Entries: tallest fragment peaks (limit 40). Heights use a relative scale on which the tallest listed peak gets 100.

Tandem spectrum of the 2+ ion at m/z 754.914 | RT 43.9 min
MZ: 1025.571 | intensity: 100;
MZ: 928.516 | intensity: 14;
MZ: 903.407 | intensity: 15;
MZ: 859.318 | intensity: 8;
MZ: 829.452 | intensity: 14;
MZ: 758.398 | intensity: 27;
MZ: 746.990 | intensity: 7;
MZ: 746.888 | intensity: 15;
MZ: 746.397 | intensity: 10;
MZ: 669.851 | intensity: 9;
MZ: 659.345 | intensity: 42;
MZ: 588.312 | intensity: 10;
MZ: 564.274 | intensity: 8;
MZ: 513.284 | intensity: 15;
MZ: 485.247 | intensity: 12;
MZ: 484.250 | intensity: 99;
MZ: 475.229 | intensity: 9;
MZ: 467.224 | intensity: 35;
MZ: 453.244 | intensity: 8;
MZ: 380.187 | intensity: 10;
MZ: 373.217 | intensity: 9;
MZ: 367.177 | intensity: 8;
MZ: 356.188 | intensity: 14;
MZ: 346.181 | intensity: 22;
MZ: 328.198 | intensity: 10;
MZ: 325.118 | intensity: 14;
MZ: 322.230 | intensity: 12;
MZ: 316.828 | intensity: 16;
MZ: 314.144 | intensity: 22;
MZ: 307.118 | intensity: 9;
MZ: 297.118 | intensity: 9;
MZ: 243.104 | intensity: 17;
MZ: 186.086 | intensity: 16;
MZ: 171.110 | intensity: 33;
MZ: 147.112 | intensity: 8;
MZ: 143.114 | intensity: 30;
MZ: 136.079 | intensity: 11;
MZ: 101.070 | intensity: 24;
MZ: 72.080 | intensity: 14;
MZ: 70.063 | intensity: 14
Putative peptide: AVANQPVAVAIEGGGR
Est. probability: 0.99
Modifications: none; Theoretical neutral mass: 1507.8107 Da; Bond coverage: 9 of 15; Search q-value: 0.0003; Measured neutral mass: 1507.813 Da
Assignments: imm P (70.063); imm V (72.080); imm Q (101.070); b2 (171.110); internal AN (186.086); internal ANQ (314.144); a4 (328.198); y4 (346.181); b4 (356.188); b5-NH3 (467.224); y5 (475.229); b5 (484.250); y11++ (513.284); b6-NH3 (564.274); y6 (588.312); y7 (659.345); y14++ (669.851); p-NH3++ (746.397); y9 (829.452); y10 (928.516); y11 (1025.571)

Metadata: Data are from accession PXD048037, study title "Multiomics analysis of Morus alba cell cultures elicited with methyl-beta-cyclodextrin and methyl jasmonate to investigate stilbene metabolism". Source species: Morus alba. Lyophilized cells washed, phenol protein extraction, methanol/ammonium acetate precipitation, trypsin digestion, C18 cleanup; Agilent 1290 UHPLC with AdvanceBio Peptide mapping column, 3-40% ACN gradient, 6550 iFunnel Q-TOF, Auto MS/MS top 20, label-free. Conditions of this sample: material: suspension culture cells; extract: total protein, phenol extraction, tryptic digest. For digestion, trypsin was used. Instrument used: 6550 iFunnel Q-TOF LC/MS. Fragmentation used: CID.